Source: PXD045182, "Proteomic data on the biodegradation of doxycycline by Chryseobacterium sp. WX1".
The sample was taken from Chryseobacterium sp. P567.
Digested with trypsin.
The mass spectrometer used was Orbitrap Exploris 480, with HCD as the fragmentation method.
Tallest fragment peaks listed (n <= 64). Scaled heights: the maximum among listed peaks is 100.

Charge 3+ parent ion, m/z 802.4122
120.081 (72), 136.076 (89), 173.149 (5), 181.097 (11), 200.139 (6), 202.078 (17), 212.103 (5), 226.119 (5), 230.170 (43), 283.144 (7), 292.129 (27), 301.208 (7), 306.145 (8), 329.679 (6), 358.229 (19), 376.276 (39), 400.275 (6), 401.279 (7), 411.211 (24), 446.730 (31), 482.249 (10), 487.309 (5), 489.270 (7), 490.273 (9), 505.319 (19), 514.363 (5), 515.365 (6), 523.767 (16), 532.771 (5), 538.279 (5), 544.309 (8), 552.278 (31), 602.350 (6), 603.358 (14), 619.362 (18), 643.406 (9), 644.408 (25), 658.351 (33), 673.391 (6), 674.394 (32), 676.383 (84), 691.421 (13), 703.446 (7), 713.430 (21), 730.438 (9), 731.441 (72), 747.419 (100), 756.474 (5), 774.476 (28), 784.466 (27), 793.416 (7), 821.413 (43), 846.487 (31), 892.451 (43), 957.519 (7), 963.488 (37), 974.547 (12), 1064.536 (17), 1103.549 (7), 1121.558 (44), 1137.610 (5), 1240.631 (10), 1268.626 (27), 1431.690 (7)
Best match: (tmt)-QWNYAATGFYQVAGNEK(tmt)
Confidence: 99%
Modifications: a TMT 6/10/11-plex tag on the N-terminus and a TMT 6/10/11-plex tag on K17
Molecular formula: C105[13C]8H163N25[15N]2O31
Calculated mass: 2404.2217 Da
Error: -2.9 ppm
Share of listed intensity explained: 63%
Bond coverage: 16 of 16
Source protein: Transporter (EU348_12580, A0A411DNV3)
Residues: 221-237
Observed mass: 2404.215 Da
Cleavage: one end was not made by the enzyme
Marked peaks:
| m/z | ion |
|---|---|
| 747.419 | y5 |
| 136.076 | Imm-Y |
| 676.383 | y4 |
| 120.081 | Imm-F |
| 1121.558 | b8 |
| 230.170 | whole tag |
| 821.413 | b4 |
| 892.451 | b5 |
| 376.276 | y1 |
| 963.488 | b6 |
| 658.351 | b3 |
| 846.487 | y6 |
| 292.129 | int. YQ |
| 1268.626 | b9 |
| 505.319 | y2 |
| 358.229 | b1 |
| 619.362 | y3 |
| 1064.536 | b7 |
| 974.547 | y7 |
| 1240.631 | a9 |
| 544.309 | b2 |
| 306.145 | int. YAA |
| 1431.690 | b10 |
| 1103.549 | b8-H2O |
| 957.519 | y7-NH3 |
| 793.416 | a4 |
| 487.309 | y2-H2O |
| 1137.610 | y8 |